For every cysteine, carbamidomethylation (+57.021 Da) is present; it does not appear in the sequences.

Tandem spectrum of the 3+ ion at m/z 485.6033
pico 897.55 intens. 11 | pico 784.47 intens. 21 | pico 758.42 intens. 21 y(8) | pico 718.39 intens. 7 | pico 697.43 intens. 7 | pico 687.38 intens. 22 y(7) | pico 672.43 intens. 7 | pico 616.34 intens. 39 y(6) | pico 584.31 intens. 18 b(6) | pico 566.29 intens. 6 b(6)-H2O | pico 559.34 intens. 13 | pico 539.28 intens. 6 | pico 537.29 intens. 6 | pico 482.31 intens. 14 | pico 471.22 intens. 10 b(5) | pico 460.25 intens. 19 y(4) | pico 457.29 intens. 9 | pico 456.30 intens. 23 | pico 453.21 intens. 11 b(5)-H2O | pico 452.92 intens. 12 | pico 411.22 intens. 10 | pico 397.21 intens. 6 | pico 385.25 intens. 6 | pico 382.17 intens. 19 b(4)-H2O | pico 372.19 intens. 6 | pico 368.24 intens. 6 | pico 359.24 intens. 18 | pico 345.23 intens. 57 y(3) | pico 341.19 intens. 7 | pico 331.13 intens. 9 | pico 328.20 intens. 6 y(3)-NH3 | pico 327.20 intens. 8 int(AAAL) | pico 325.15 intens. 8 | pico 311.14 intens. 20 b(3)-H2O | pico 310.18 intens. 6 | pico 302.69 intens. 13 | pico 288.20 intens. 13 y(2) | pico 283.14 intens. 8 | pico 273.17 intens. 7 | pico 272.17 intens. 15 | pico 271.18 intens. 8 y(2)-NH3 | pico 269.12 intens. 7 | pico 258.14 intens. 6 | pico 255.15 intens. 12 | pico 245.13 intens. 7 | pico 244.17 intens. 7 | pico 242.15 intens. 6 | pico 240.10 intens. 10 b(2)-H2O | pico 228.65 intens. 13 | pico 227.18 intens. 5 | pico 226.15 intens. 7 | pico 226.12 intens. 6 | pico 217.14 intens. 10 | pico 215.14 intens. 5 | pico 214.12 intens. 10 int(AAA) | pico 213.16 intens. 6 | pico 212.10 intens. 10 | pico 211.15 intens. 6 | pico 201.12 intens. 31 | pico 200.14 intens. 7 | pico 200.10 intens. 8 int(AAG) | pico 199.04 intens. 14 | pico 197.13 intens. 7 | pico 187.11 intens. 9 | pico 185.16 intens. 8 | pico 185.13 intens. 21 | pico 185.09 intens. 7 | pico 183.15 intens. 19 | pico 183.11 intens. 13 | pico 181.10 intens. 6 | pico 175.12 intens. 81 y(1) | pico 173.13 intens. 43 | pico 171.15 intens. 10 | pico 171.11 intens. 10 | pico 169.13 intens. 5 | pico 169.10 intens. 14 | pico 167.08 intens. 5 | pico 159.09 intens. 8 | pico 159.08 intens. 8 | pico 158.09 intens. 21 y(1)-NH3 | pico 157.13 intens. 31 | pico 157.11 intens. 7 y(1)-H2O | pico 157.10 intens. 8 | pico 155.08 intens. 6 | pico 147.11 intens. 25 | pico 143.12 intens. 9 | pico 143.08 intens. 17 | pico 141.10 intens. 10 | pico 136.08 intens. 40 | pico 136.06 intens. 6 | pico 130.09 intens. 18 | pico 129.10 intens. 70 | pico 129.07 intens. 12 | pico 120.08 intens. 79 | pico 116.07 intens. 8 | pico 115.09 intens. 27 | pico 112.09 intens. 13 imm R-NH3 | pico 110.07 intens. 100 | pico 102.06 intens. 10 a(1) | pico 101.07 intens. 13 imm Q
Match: EQAAALIAAGVDGLR
Match probability: 99%
Mods: none; Elemental formula: C62H107N19O21; Monoisotopic mass: 1453.7889 Da; Error: -0.6 ppm; Backbone bonds with an ion: 9 of 14; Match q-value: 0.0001; Taxon: Neurospora crassa; Precursor neutral mass: 1453.788 Da; Stretches of unproven order: E1-A5, G10-V11

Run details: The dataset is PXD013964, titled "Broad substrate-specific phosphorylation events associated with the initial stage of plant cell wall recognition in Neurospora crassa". The origin of the sample is Neurospora crassa. Digestion was done with trypsin. Instrument | Q Exactive.